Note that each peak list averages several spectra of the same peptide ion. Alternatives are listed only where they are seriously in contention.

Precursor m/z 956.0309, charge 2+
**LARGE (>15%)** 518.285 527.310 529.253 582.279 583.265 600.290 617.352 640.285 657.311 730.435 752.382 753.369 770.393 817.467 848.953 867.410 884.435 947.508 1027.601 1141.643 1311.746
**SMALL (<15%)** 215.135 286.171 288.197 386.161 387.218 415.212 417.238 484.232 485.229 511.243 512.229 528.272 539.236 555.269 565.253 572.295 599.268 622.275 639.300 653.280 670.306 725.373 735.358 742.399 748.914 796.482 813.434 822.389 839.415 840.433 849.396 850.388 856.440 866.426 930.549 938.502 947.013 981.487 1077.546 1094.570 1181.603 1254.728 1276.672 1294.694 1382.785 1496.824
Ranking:
- TLAENAGLNPISIVTELR, 0.99
Mods: none | Theoretical neutral mass: 1910.0473 Da | Explained intensity: 87% | Residues whose order the peaks leave open: T1-L2, L17-R18
Peak annotations: {"288.197": "y2", "417.238": "y3", "518.285": "y4", "617.352": "y5", "730.435": "y6", "817.467": "y7", "930.549": "y8", "1027.601": "y9", "1141.643": "y10", "1254.728": "y11", "1311.746": "y12", "1382.785": "y13", "1496.824": "y14", "748.914": "y14++", "813.434": "y15++", "848.953": "y16++", "215.135": "b2", "286.171": "b3", "415.212": "b4", "529.253": "b5", "600.290": "b6", "657.311": "b7", "770.393": "b8", "884.435": "b9", "981.487": "b10", "1094.570": "b11", "1181.603": "b12", "1294.694": "b13", "840.433": "y16-NH3++", "511.243": "b5-H2O", "512.229": "b5-NH3", "582.279": "b6-H2O", "583.265": "b6-NH3", "639.300": "b7-H2O", "640.285": "b7-NH3", "752.382": "b8-H2O", "753.369": "b8-NH3", "866.426": "b9-H2O", "867.410": "b9-NH3", "1077.546": "b11-NH3", "1276.672": "b13-H2O", "387.218": "a4", "572.295": "a6", "742.399": "a8", "856.440": "a9", "947.013": "parent-H2O++", "947.508": "parent-NH3++", "386.161": "int(AENA)"}

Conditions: This sample is of Zea mays origin. The data were collected using CID fragmentation.